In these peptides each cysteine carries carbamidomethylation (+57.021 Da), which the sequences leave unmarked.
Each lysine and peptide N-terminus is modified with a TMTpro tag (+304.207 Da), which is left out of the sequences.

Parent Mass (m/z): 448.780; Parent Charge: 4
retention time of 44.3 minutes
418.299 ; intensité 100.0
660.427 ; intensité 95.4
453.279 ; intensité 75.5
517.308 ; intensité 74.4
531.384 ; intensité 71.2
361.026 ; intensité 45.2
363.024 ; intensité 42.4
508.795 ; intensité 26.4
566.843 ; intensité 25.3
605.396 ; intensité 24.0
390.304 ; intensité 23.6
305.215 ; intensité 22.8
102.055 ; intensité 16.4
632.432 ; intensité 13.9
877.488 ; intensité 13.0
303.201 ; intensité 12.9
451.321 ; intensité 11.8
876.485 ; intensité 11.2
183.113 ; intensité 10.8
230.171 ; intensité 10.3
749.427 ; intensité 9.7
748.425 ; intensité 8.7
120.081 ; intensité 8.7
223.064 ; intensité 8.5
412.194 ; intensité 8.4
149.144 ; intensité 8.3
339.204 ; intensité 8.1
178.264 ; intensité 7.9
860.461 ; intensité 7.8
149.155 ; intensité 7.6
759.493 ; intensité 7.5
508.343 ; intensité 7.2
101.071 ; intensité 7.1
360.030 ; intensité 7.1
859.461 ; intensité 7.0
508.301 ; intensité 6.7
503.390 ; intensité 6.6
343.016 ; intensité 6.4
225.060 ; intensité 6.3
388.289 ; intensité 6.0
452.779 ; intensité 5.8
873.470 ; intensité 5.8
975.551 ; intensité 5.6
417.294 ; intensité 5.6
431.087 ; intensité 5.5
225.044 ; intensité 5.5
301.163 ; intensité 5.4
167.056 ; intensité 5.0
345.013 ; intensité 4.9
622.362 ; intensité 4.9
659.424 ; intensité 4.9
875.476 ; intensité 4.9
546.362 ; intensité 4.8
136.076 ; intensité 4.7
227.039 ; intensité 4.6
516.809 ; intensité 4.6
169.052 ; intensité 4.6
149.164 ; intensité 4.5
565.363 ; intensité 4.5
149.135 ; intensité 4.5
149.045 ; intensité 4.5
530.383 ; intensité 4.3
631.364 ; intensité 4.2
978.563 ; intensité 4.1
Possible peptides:
  LLEVQGSRPGK (99%)
Elemental formula: C67[13C]14H140N18[15N]4O22 | Calculated monoisotopic mass: 1791.0864 Da | Share of listed intensity explained: 65% | Protein match: Serine/threonine-protein phosphatase PP1-alpha catalytic subunit (Ppp1ca, P62137) | Observed mass: 1791.091 Da | Order not shown by the fragments: G6-R8
Annotation:
ion	m/z
y1	451.321
y2	508.343
y3	605.396
y3²⁺	303.201
y6²⁺	453.279
y7²⁺	517.308
y8²⁺	566.843
y9²⁺	631.364
b1	418.299
b2	531.384
b3	660.427
b4	759.493
y7-H2O²⁺	508.301
y7-NH3²⁺	508.795
y9-H2O²⁺	622.362
a1	390.304
a2	503.390
a3	632.432
int. GSR	301.163
imm(Q)	101.071
imm(E)	102.055
tag ion	305.215

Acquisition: The sample comes from Mus musculus. Sample conditions: material: heart. Peptides were produced with trypsin as the protease. Instrument used: Orbitrap Fusion Lumos. Fragmentation used: HCD.